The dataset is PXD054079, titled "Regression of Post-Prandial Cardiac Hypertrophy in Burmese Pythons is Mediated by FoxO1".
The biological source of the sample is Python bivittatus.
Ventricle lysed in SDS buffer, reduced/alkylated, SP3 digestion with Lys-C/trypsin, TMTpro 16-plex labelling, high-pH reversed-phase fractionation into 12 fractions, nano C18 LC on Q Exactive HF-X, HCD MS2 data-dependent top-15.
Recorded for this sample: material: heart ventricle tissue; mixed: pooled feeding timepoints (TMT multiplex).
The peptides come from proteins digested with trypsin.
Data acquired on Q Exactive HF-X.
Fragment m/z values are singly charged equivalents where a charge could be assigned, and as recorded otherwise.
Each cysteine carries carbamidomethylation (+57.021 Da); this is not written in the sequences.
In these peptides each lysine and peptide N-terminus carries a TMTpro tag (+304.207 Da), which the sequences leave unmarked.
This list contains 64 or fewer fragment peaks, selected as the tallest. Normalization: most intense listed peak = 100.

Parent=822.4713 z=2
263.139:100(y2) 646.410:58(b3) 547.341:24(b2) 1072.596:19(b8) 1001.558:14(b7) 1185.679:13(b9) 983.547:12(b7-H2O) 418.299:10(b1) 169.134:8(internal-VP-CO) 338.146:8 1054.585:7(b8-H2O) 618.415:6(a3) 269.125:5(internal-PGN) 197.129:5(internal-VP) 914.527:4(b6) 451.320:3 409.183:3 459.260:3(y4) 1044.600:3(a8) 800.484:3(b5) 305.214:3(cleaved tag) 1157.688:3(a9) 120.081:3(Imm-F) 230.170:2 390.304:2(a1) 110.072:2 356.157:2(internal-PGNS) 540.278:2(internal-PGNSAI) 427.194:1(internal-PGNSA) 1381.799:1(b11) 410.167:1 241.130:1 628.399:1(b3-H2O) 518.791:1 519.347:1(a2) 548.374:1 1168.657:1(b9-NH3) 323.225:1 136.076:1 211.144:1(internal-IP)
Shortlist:
1. IEVPGNSAIPVPF [0.99]
Calculated monoisotopic mass: 1642.9255 Da
Explained intensity: 93%
Cleavages seen: 9 of 12
Protein: Complement C4-A (LOC103063425, A0A9F2QY64)
Location: 872-884
Measured neutral mass: 1642.928 Da